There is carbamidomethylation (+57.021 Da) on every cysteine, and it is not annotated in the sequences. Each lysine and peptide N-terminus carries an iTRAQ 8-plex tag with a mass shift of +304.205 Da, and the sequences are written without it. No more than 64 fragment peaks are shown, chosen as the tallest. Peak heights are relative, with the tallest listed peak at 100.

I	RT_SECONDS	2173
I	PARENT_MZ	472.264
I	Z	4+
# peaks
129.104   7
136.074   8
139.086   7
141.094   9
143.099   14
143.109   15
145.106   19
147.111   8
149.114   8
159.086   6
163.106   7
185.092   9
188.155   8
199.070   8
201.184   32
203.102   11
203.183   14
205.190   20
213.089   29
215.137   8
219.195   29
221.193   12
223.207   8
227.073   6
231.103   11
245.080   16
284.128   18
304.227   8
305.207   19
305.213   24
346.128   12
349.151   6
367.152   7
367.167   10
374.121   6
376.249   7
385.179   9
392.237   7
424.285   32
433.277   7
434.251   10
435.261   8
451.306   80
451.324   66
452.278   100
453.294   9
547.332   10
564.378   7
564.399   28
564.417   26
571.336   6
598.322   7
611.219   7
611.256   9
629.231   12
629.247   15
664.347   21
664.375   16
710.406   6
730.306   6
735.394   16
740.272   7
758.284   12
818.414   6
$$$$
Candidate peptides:
#1 FPDATEDELLK: 90%
Modifications: only the fixed ones
Chemical formula: C71[13C]14H136N18[15N]2O27
Calculated monoisotopic mass: 1885.0294 Da
Explained intensity: 27%
Protein's organism: Felis catus
Precursor neutral mass: 1885.027 Da
Order not shown by the fragments: P2-A4, T5-L9
Fragment matches:
451.324	y1 +K
564.399	y2 +L
452.278	b1 +F
735.394	b4 +PDA
424.285	a1
374.121	int EDE
305.213	whole tag

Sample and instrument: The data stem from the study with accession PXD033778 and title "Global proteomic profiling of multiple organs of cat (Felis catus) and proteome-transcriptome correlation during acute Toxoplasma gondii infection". Sample from Felis catus. The sample: time: 7 days post-infection. Peptides were generated by digestion with trypsin. For these measurements the instrument was TripleTOF 5600.